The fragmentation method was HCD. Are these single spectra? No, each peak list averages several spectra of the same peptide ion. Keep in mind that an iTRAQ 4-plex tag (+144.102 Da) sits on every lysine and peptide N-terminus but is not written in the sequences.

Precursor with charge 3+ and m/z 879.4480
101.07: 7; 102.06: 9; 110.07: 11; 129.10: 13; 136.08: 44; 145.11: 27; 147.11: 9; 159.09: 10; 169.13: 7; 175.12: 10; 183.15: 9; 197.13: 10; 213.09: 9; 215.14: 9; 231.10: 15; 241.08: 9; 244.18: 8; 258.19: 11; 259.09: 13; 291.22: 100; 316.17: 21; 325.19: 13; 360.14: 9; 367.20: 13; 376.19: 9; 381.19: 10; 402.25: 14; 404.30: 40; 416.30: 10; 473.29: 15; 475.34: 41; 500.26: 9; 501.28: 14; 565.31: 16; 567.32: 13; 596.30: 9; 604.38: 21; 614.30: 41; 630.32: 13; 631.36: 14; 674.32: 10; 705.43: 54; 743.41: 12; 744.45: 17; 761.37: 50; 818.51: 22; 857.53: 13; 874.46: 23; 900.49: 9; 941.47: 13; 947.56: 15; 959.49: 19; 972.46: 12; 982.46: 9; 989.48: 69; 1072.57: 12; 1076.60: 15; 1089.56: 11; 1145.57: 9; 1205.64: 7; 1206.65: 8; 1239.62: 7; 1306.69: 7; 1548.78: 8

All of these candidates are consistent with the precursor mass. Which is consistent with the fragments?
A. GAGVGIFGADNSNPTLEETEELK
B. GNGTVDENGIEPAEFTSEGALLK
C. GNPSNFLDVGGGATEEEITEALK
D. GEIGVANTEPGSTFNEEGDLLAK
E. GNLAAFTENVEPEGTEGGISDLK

C
Per candidate, the matched b and y ions number 4 for A, 3 for B, 18 for C, 3 for D and 3 for E.

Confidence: 0.99
Labelled peaks: imm E = 102.06 | tag ion = 145.11 | int. IT-H2O = 197.13 | int. TE-H2O = 213.09 | int. IT = 215.14 | int. TE = 231.10 | int. EE-H2O = 241.08 | int. EE = 259.09 | y1 = 291.22 | b2 = 316.17 | int. TEE = 360.14 | int. FLD = 376.19 | y2 = 404.30 | y3 = 475.34 | b4 = 500.26 | b5-H2O = 596.30 | y4 = 604.38 | b5 = 614.30 | int. PSNFLD = 674.32 | y5 = 705.43 | b6 = 761.37 | y6 = 818.51 | b7 = 874.46 | y7 = 947.56 | b8-NH3 = 972.46 | b8 = 989.48 | y8 = 1076.60 | b10 = 1145.57 | y9 = 1205.64 | y9 13C = 1206.65 | y10 = 1306.69 | y14 = 1548.78